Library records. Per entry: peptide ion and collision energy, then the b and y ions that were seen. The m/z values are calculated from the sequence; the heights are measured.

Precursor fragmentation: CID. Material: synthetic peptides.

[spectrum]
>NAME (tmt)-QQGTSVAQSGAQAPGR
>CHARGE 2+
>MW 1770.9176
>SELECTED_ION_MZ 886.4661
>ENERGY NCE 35
329.193=36.35 = y3
358.229=58.20 = b1
400.230=20.00 = y4
486.287=34.55 = b2
528.289=12.73 = y5
543.309=16.37 = b3
564.791=5.45 = y12²⁺
599.326=9.09 = y6
615.315=5.45 = y13²⁺
643.826=9.09 = y14²⁺
644.357=39.99 = b4
656.347=29.10 = y7
707.855=9.09 = y15²⁺
731.389=47.27 = b5
743.379=54.54 = y8
830.457=85.45 = b6
871.438=45.46 = y9
901.494=36.35 = b7
942.475=100.00 = y10
1029.553=49.10 = b8
1041.544=27.27 = y11
1116.585=21.81 = b9
1128.576=78.17 = y12
1173.606=20.00 = b10
1229.623=36.35 = y13
1244.643=21.81 = b11
1286.645=92.72 = y14
1372.702=61.82 = b12
1414.703=70.90 = y15
1443.739=92.72 = b13
1597.813=9.09 = b15

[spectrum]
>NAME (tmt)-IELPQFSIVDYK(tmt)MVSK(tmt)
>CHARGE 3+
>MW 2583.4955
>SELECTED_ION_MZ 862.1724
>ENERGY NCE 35
343.254=9.00 = b1
376.276=7.00 = y1
463.308=13.00 = y2
472.297=39.99 = b2
525.841=4.00 = y5²⁺
562.376=8.00 = y3
585.381=34.01 = b3
607.373=100.00 = y6²⁺
664.886=11.00 = y7²⁺
682.434=2.00 = b4
693.417=17.00 = y4
714.420=10.00 = y8²⁺
770.962=4.00 = y9²⁺
810.492=14.00 = b5
814.478=6.00 = y10²⁺
888.013=8.00 = y11²⁺
946.550=18.99 = b12²⁺
952.042=2.00 = y12²⁺
957.561=5.00 = b6
1000.568=97.02 = y13²⁺
1012.071=8.00 = b13²⁺
1044.593=4.00 = b7
1050.675=6.00 = y5
1057.110=21.00 = y14²⁺
1061.605=16.00 = b14²⁺
1105.121=5.00 = b15²⁺
1121.631=24.00 = y15²⁺
1157.677=4.00 = b8
1213.738=37.99 = y6
1256.745=4.00 = b9
1328.765=9.00 = y7
1371.772=27.00 = b10
1427.833=6.00 = y8
1540.917=1.00 = y9
1627.949=2.00 = y10

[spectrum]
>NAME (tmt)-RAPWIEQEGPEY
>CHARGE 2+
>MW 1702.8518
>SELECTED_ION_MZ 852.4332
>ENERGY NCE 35
386.271=9.00 = b1
408.177=9.00 = y3
457.308=7.00 = b2
465.198=7.00 = y4
491.787=13.00 = b6²⁺
554.361=2.00 = b3
555.817=18.99 = b7²⁺
594.241=2.00 = y5
620.338=54.98 = b8²⁺
648.849=21.00 = b9²⁺
697.375=16.00 = b10²⁺
722.299=7.00 = y6
740.440=20.00 = b4
761.896=100.00 = b11²⁺
853.525=5.00 = b5
964.426=3.00 = y8
982.567=46.00 = b6
1110.626=20.00 = b7
1239.668=31.01 = b8
1247.558=6.00 = y10
1296.690=25.00 = b9
1318.595=3.00 = y11
1522.785=1.00 = b11

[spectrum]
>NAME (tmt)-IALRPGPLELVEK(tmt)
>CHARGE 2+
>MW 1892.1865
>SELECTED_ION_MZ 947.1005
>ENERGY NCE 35
343.254=13.00 = b1
376.276=42.99 = y1
414.291=18.99 = b2
505.318=25.00 = y2
524.347=1.00 = b8²⁺
527.375=16.00 = b3
528.829=3.00 = y7²⁺
588.869=9.00 = b9²⁺
604.387=13.00 = y3
605.866=4.00 = y9²⁺
645.411=7.00 = b10²⁺
683.477=41.99 = b4
694.945=9.00 = b11²⁺
717.471=34.01 = y4
740.458=7.00 = y11²⁺
759.466=24.00 = b12²⁺
775.977=13.00 = y12²⁺
780.529=1.00 = b5
837.551=5.00 = b6
846.513=7.00 = y5
934.604=1.00 = b7
959.597=2.00 = y6
1047.688=6.00 = b8
1056.650=12.00 = y7
1113.672=7.00 = y8
1176.730=32.01 = b9
1210.724=100.00 = y9
1289.814=10.00 = b10
1366.826=4.00 = y10
1388.883=26.00 = b11
1479.910=5.00 = y11
1517.925=62.99 = b12
1550.947=14.00 = y12

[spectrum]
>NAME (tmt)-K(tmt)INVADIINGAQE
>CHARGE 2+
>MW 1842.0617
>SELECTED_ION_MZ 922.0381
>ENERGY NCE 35
276.119=2.00 = y2
518.221=6.00 = y5
550.347=91.02 = b6²⁺
587.428=8.00 = b1
606.889=50.98 = b7²⁺
631.305=5.00 = y6
663.431=30.00 = b8²⁺
700.512=7.00 = b2
720.453=62.01 = b9²⁺
744.389=6.00 = y7
748.964=42.99 = b10²⁺
784.482=60.99 = b11²⁺
814.555=7.00 = b3
848.512=100.00 = b12²⁺
859.416=1.00 = y8
984.661=14.00 = b5
1099.688=45.00 = b6
1143.564=1.00 = y11
1212.772=34.01 = b7
1256.648=1.00 = y12
1325.856=40.99 = b8
1439.899=8.00 = b9
1496.920=3.00 = b10
1567.957=12.00 = b11

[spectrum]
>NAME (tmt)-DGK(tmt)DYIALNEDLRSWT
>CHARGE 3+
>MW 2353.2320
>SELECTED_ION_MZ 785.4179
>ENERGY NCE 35
345.197=7.00 = b1
380.242=1.00 = b3²⁺
389.198=2.00 = y6²⁺
402.219=2.00 = b2
437.755=43.99 = b4²⁺
519.287=13.00 = b5²⁺
549.278=1.00 = y4
567.283=1.00 = y9²⁺
575.829=21.00 = b6²⁺
611.348=32.01 = b7²⁺
662.362=56.98 = y5
667.890=18.99 = b8²⁺
724.911=9.00 = b9²⁺
740.875=1.00 = y12²⁺
759.477=1.00 = b3
777.389=3.00 = y6
789.432=3.00 = b10²⁺
798.389=2.00 = y13²⁺
846.946=100.00 = b11²⁺
874.503=4.00 = b4
903.488=4.00 = b12²⁺
906.432=3.00 = y7
977.018=1.00 = y14²⁺
1005.528=16.00 = y15²⁺
1020.474=9.00 = y8
1025.054=1.00 = b14²⁺
1037.567=1.00 = b5
1118.094=1.00 = b15²⁺
1133.559=6.00 = y9
1204.596=7.00 = y10
1317.680=2.00 = y11
1480.743=8.00 = y12

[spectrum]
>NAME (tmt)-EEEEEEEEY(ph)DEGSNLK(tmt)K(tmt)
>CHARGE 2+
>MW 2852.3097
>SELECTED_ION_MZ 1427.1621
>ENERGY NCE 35
488.255=8.00 = b2
617.298=15.00 = b3
733.534=12.00 = y2
746.341=18.99 = b4
846.618=10.00 = y3
875.383=25.00 = b5
960.661=12.00 = y4
989.974=2.00 = y12²⁺
1004.426=29.00 = b6
1047.693=11.00 = y5
1054.495=4.00 = y13²⁺
1104.714=42.99 = y6
1119.017=2.00 = y14²⁺
1133.468=39.99 = b7
1183.538=3.00 = y15²⁺
1233.757=100.00 = y7
1239.528=24.00 = b16²⁺
1248.059=6.00 = y16²⁺
1262.511=33.01 = b8
1348.784=35.01 = y8
1505.541=11.00 = b9
1591.813=11.00 = y9
1620.568=72.02 = b10
1720.856=4.00 = y10
1749.610=23.00 = b11
1806.632=4.00 = b12
1849.898=1.00 = y11
1978.941=4.00 = y12

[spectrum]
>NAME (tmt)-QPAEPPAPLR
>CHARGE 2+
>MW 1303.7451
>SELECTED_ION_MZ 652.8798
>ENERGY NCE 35
325.703=5.00 = y6²⁺
358.229=79.00 = b1
385.256=6.00 = y3
455.282=4.00 = b2
456.293=7.00 = y4
526.319=18.01 = b3
553.346=5.00 = y5
655.361=16.00 = b4
752.414=2.00 = b5
779.441=2.00 = y7
850.478=2.00 = y8
920.504=12.00 = b7
947.531=100.00 = y9
1130.641=4.00 = b9

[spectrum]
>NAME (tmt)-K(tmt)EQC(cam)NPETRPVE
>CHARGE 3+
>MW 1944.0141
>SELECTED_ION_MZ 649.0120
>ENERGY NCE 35
247.129=1.00 = y2
294.218=3.00 = b1²⁺
344.182=7.00 = y3
358.739=14.00 = b2²⁺
414.217=2.00 = y7²⁺
422.768=13.00 = b3²⁺
500.283=5.00 = y4
502.784=11.00 = b4²⁺
551.253=8.00 = y9²⁺
559.805=89.99 = b5²⁺
587.428=4.00 = b1
601.330=58.01 = y5
608.331=11.00 = b6²⁺
672.853=100.00 = b7²⁺
716.471=3.00 = b2
723.377=9.00 = b8²⁺
730.373=2.00 = y6
801.427=9.00 = b9²⁺
827.426=34.01 = y7
844.529=2.00 = b3
849.953=2.00 = b10²⁺
899.488=2.00 = b11²⁺
941.469=7.00 = y8
1101.499=5.00 = y9
1118.603=5.00 = b5
1229.558=4.00 = y10
1358.600=1.00 = y11

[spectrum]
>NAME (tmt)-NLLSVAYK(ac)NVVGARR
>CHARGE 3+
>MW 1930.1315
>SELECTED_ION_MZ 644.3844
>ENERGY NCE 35
201.632=1.00 = y3²⁺
230.143=18.99 = y4²⁺
279.677=8.00 = y5²⁺
331.220=2.00 = y2
344.213=34.01 = b1
386.233=15.00 = y7²⁺
402.257=11.00 = y3
457.297=39.99 = b2
459.279=29.00 = y4
471.286=17.00 = y8²⁺
552.817=7.00 = y9²⁺
558.347=34.01 = y5
570.381=41.99 = b3
580.847=21.00 = b8²⁺
588.336=18.99 = y10²⁺
637.869=4.00 = y11²⁺
657.413=34.01 = b4
681.386=36.01 = y12²⁺
687.403=62.01 = b10²⁺
736.937=4.00 = b11²⁺
737.928=18.01 = y13²⁺
756.482=66.02 = b5
765.448=8.00 = b12²⁺
771.458=10.00 = y7
800.967=1.00 = b13²⁺
827.519=100.00 = b6
941.564=6.00 = y8
990.582=36.01 = b7
1104.627=1.00 = y9
1160.688=12.00 = b8
1175.664=2.00 = y10
1274.731=4.00 = y11
1373.799=4.00 = b10
1474.849=2.00 = y13
1600.926=3.00 = b13

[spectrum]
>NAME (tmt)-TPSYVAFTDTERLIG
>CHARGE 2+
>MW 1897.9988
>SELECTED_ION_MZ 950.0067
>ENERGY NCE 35
331.218=29.64 = b1
402.217=3.70 = y7²⁺
428.271=1.85 = b2
458.309=16.66 = y4
515.303=7.41 = b3
561.793=5.55 = y10²⁺
587.351=11.11 = y5
611.327=3.70 = y11²⁺
678.366=27.78 = b4
688.399=100.00 = y6
692.859=3.70 = y12²⁺
736.375=12.96 = y13²⁺
777.434=62.94 = b5
784.901=14.82 = y14²⁺
799.407=51.86 = b12²⁺
803.426=24.07 = y7
848.472=46.29 = b6
855.949=64.79 = b13²⁺
904.473=40.75 = y8
912.491=94.43 = b14²⁺
995.540=14.82 = b7
1051.542=18.52 = y9
1096.588=11.11 = b8
1122.579=31.47 = y10
1211.615=55.57 = b9
1221.647=16.66 = y11
1312.662=5.55 = b10
1384.711=5.55 = y12
1441.705=9.26 = b11
1471.743=3.70 = y13
1568.796=64.79 = y14

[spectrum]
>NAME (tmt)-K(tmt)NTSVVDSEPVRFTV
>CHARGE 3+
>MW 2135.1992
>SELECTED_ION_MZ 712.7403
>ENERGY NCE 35
294.218=1.00 = b1²⁺
351.239=2.00 = b2²⁺
401.763=7.00 = b3²⁺
445.279=18.99 = b4²⁺
494.813=24.00 = b5²⁺
522.303=3.00 = y4
544.347=18.01 = b6²⁺
587.428=2.00 = b1
601.861=100.00 = b7²⁺
621.372=1.00 = y5
645.377=10.00 = b8²⁺
667.851=6.00 = y12²⁺
701.471=6.00 = b2
718.425=16.00 = y6
758.425=2.00 = b10²⁺
807.959=3.00 = b11²⁺
847.467=3.00 = y7
886.009=2.00 = b12²⁺
889.551=1.00 = b4
934.499=37.01 = y8
959.544=1.00 = b13²⁺
988.619=3.00 = b5
1049.526=12.00 = y9
1148.595=8.00 = y10
1247.663=2.00 = y11
1334.695=1.00 = y12

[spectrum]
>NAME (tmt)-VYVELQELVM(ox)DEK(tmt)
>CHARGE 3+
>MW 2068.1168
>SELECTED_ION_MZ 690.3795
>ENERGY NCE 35
329.239=3.08 = b1
376.276=70.77 = y1
384.194=13.85 = y4²⁺
433.728=20.00 = y5²⁺
490.270=23.08 = y6²⁺
505.318=33.85 = y2
554.792=26.16 = y7²⁺
591.370=9.23 = b3
618.821=15.38 = y8²⁺
620.345=56.95 = y3
675.363=26.16 = y9²⁺
720.413=16.92 = b4
739.884=1.54 = y10²⁺
767.381=100.00 = y4
789.418=4.62 = y11²⁺
833.497=20.00 = b5
866.449=44.63 = y5
961.556=16.92 = b6
979.533=9.23 = y6
1090.598=26.16 = b7
1108.576=4.62 = y7
1203.682=24.62 = b8
1236.634=1.54 = y8
1302.751=16.92 = b9